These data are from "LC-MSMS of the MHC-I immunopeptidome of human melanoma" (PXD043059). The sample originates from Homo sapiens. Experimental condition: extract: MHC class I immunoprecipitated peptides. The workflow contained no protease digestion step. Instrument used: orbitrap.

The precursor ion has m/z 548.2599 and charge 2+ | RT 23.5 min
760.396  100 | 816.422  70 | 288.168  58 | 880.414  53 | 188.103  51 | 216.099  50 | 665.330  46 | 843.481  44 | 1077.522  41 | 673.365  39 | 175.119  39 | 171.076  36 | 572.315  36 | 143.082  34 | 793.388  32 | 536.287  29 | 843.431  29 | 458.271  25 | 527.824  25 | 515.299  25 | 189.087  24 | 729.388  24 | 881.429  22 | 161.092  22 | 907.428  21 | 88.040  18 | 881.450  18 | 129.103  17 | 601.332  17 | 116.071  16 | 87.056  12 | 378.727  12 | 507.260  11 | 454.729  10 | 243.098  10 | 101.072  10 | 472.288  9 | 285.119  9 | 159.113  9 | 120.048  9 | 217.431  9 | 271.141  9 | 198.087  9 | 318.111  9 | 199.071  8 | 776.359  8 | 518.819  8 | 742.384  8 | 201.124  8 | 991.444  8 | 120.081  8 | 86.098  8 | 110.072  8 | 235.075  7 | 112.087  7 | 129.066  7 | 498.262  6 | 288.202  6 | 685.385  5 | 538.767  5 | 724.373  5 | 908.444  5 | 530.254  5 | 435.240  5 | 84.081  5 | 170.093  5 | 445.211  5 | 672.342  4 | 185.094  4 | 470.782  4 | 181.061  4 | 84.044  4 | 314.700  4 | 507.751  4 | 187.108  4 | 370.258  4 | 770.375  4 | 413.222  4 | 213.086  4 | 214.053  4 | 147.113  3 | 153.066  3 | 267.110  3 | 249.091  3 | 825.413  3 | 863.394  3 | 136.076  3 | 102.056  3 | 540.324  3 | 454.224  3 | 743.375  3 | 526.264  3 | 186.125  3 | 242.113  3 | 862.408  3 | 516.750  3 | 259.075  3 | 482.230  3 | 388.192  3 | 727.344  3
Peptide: NTSQETM[Oxidation]LR
Est. probability: 99%
Elemental formula: C42H74N14O18S | Calculated monoisotopic mass: 1094.5026 Da | Bond coverage: 7 of 8 | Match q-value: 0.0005 | Taxon: Homo sapiens | Precursor neutral mass: 1094.505 Da
Peak assignments: {"E-H2O immonium": 84.044, "L/I immonium": 86.098, "a1": 87.056, "Q immonium": 101.072, "E immonium": 102.056, "R-NH3 immonium": 112.087, "y1": 175.119, "a2": 188.103, "b2-H2O": 198.087, "b2-NH3": 199.071, "b2": 216.099, "b3-H2O": 285.119, "y2": 288.202, "y6-H2O++": 388.192, "y3": 435.240, "y4-CH4SO": 472.288, "y8-H2O++": 482.230, "y4": 536.287, "y5-CH4SO": 601.332, "y5": 665.330, "y6-CH4SO": 729.388, "y6-NH3": 776.359, "y6": 793.388, "y7-CH4SO": 816.422, "y7-H2O": 862.408, "y7-NH3": 863.394, "y7": 880.414}